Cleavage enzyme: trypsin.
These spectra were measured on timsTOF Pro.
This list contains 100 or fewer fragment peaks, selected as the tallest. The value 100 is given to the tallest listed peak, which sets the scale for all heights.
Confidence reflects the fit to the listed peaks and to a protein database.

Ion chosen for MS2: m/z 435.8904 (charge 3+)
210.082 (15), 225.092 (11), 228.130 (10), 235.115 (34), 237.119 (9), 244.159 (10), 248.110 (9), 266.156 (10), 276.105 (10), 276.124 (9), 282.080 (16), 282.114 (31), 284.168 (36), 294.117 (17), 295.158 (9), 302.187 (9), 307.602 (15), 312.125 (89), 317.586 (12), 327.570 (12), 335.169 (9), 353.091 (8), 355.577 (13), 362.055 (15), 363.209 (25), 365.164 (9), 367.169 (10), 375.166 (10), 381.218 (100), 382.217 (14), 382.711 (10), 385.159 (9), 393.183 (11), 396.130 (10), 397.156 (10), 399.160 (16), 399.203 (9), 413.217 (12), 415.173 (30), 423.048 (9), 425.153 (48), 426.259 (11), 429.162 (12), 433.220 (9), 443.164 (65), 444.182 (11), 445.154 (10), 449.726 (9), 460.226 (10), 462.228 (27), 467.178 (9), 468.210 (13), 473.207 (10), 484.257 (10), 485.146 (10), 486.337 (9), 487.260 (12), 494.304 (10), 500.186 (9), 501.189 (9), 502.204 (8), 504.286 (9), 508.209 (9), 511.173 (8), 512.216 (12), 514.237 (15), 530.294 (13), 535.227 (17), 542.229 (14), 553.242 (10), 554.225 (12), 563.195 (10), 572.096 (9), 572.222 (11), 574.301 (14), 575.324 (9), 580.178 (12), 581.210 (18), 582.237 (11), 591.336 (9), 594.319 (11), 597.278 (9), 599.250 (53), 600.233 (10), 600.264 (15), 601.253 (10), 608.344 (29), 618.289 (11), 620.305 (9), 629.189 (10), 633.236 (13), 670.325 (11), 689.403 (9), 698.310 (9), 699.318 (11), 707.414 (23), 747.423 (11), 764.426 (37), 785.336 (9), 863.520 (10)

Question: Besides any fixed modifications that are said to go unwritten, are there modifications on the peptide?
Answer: No.

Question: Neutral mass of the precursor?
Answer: By the relation M = (m/z − 1.00728) × 3, M is 1304.649 Da.

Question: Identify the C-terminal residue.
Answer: The residue is lysine (K).

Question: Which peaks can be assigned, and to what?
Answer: 284.168: y2 +HK, 381.218: y3 +P, 494.304: y4 +L, 608.344: y5 +N, 707.414: y6 +V, 764.426: y7 +G, 382.711: y7++, 225.092: b2 +HS, 312.125: b3 +S, 443.164: b4 +M, 542.229: b5 +V, 599.250: b6 +G, 698.310: b7 +V, 266.156: y2-H2O, 363.209: y3-H2O, 294.117: b3-H2O, 425.153: b4-H2O, 415.173: a4, 514.237: a5, 670.325: a7, 375.166: int. SMVG

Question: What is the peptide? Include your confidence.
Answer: HSSMVGVNLPHK
Estimated confidence: secure

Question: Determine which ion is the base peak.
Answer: mz=381.218; ion=y3; description=the last 3 residues (PHK), charge 1+